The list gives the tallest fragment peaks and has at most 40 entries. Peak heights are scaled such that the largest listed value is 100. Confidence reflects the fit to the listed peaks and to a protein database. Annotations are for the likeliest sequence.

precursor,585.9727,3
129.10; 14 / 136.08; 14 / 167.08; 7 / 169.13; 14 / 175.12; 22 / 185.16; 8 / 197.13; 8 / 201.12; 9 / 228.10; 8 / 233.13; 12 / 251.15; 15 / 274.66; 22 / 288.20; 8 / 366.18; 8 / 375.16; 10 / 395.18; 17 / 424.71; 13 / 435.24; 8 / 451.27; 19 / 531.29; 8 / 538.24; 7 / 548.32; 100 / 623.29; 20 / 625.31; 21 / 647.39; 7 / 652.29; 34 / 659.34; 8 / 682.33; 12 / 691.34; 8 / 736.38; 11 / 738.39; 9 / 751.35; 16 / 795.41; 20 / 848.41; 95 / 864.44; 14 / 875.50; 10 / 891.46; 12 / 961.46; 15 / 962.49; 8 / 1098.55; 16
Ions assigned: y1 (175.12) | y3 (435.24) | y4 (538.24) | y5 (652.29) | y6 (751.35) | y7 (848.41) | y7^2+ (424.71) | y9 (1098.55) | b7 (795.41) | int PNY (375.16) | int PNYLH (625.31) | int PNYLHI (738.39) | immonium Y (136.08)
Interpretation: LGPNYLHIPVNCPYR
ID confidence: near certain
Modifications: none
Chemical formula: C81H122N22O20S
Monoisotopic mass: 1754.8926 Da
Cleavages seen: 8 of 14
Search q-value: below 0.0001
Precursor neutral mass: 1754.896 Da
Likely co-fragmented peptide: WAHLDIAGVM(ox)TNKDEVPYLR (4+), giving y2 (288.20) | b3 (395.18) | y3 (451.27) | y4 (548.32) | b5 (623.29) | y5 (647.39) | b8 (864.44) | y7 (891.46)

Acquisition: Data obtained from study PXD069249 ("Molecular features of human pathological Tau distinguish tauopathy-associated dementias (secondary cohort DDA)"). Organism of origin: Homo sapiens. Pathological Tau was isolated from post-mortem brain tissue of people with different tauopathies to find disease-specific molecular features. This subset compares progressive supranuclear palsy, corticobasal degeneration and Pick's disease in one brain region (Brodmann area 39). Sample conditions: material: brain tissue, Brodmann area 39; extract: sarkosyl-insoluble fraction; clinical group: progressive supranuclear palsy. Digestion was done with trypsin. Data were collected with HCD fragmentation on Q Exactive HF.